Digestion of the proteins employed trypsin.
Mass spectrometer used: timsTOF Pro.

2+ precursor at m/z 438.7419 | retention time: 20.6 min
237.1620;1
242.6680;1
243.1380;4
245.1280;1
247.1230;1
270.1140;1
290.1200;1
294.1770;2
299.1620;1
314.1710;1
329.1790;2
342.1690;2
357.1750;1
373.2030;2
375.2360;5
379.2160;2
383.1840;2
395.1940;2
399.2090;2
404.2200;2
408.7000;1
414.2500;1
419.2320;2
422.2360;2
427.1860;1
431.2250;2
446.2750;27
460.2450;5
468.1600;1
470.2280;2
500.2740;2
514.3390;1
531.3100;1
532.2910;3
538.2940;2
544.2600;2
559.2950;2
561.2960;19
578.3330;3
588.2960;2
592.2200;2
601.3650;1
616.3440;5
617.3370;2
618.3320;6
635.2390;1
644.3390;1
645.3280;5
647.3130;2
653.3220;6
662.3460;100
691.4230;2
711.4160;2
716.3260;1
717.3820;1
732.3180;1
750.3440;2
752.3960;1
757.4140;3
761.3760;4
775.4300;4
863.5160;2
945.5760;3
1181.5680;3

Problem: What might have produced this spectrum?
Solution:
  TITDAISR (almost certain, 99%)

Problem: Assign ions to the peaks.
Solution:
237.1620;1 ?
242.6680;1 ?
243.1380;4 ?
245.1280;1 y2-NH3
247.1230;1 ?
270.1140;1 ?
290.1200;1 ?
294.1770;2 ?
299.1620;1 ?
314.1710;1 ?
329.1790;2 ?
342.1690;2 ?
357.1750;1 ?
373.2030;2 ?
375.2360;5 y3
379.2160;2 y7-H2O^2
383.1840;2 ?
395.1940;2 ?
399.2090;2 ?
404.2200;2 ?
408.7000;1 ?
414.2500;1 ?
419.2320;2 ?
422.2360;2 ?
427.1860;1 ?
431.2250;2 ?
446.2750;27 y4
460.2450;5 ?
468.1600;1 ?
470.2280;2 ?
500.2740;2 ?
514.3390;1 ?
531.3100;1 ?
532.2910;3 ?
538.2940;2 ?
544.2600;2 ?
559.2950;2 ?
561.2960;19 y5
578.3330;3 ?
588.2960;2 ?
592.2200;2 ?
601.3650;1 ?
616.3440;5 ?
617.3370;2 ?
618.3320;6 ?
635.2390;1 ?
644.3390;1 y6-H2O
645.3280;5 y6-NH3
647.3130;2 ?
653.3220;6 ?
662.3460;100 y6
691.4230;2 ?
711.4160;2 ?
716.3260;1 ?
717.3820;1 ?
732.3180;1 ?
750.3440;2 ?
752.3960;1 ?
757.4140;3 y7-H2O
761.3760;4 ?
775.4300;4 y7
863.5160;2 ?
945.5760;3 ?
1181.5680;3 ?

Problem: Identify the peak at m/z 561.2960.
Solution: m/z: 561.2960 | Ion: y5 | Description: the last 5 residues (DAISR), charge 1+

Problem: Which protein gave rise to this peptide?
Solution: ATPase (BKM63_13600, A0A1J7CPH0), residues 412 to 419 (not unique: other genes encoding it, 1).

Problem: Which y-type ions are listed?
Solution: y3, y4, y5, y6 and y7.